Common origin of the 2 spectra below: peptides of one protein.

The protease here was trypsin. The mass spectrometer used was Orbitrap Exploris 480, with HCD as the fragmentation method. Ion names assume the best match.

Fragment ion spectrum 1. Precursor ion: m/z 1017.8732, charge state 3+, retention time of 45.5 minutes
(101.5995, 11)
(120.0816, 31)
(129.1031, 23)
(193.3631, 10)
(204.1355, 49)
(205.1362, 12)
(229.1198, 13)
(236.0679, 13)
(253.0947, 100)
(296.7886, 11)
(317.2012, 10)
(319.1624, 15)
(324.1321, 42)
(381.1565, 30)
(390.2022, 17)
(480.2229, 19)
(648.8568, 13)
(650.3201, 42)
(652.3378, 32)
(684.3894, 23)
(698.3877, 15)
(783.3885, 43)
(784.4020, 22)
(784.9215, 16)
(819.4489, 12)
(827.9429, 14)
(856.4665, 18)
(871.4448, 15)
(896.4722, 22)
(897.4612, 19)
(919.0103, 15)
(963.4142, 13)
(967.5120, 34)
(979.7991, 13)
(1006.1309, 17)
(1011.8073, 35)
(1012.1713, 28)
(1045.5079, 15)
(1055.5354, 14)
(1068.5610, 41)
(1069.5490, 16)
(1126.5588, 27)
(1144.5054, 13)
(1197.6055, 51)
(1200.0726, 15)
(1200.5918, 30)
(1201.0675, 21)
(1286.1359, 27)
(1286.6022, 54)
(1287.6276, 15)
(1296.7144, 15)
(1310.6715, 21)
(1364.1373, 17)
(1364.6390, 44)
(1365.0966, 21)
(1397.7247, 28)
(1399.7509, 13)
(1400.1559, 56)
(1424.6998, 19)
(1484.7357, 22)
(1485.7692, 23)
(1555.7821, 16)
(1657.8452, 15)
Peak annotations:
ion	m/z
y3 +AAR	317.2012
y6 +TAY	652.3378
y7 +M	783.3885
y8 +L	896.4722
y9 +A	967.5120
y10 +T	1068.5610
y11 +E	1197.6055
y12 +I	1310.6715
y13 +S	1397.7247
y14 +S	1484.7357
y15 +A	1555.7821
b2 +ID	229.1198
b7	856.4665
b9 +AQ	1055.5354
b12 +ALG	1296.7144
b12(2+)	648.8568
b13(2+) +V	698.3877
b16(2+) +TAS	827.9429
b17(2+) +S	871.4448
b16-NH3(2+)	819.4489
b18-H2O(2+)	919.0103
b21-H2O(2+)	1069.5490
precursor-NH3(3+)	1012.1713
Proposed peptides:
1. IDIDRDKAQALGVTASSIETALMTAYAAR, 0.99
Likely co-fragmented peptide: DHAGVGDFYGMFEAQEIFDRIPYADGK [z=3] - y2 204.1355, b2 253.0947, y3 319.1624, b3 324.1321, b4 381.1565, y4 390.2022, b5 480.2229, y6 650.3201

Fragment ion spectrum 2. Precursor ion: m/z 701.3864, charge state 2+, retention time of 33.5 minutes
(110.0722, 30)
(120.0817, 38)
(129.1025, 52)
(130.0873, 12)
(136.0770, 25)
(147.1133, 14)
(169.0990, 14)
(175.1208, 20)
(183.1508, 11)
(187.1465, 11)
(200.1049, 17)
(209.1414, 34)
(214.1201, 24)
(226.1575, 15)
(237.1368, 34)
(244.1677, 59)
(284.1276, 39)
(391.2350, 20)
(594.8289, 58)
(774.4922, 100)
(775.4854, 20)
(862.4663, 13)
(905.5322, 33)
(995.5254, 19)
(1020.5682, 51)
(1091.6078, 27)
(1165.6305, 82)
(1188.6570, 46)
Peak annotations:
ion	m/z
y1 +R	175.1208
y6	774.4922
y7 +M	905.5322
y8 +D	1020.5682
y9 +A	1091.6078
y10 +P	1188.6570
y10(2+)	594.8289
b2 +VN	214.1201
int(PA)	169.0990
int(PAD)	284.1276
imm Y	136.0770
Proposed peptides:
1. VNPADMPIIYIR, 0.99

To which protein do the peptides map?
Acriflavine resistance protein B (C3Y92_12860, A0A4P6HRX9, Solidesulfovibrio carbinolicus).

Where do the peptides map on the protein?
VNPADMPIIYIR (130-141), IDIDRDKAQALGVTASSIETALMTAYAAR (701-729).

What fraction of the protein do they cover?
Coverage: 41 of 1024 residues, 4%.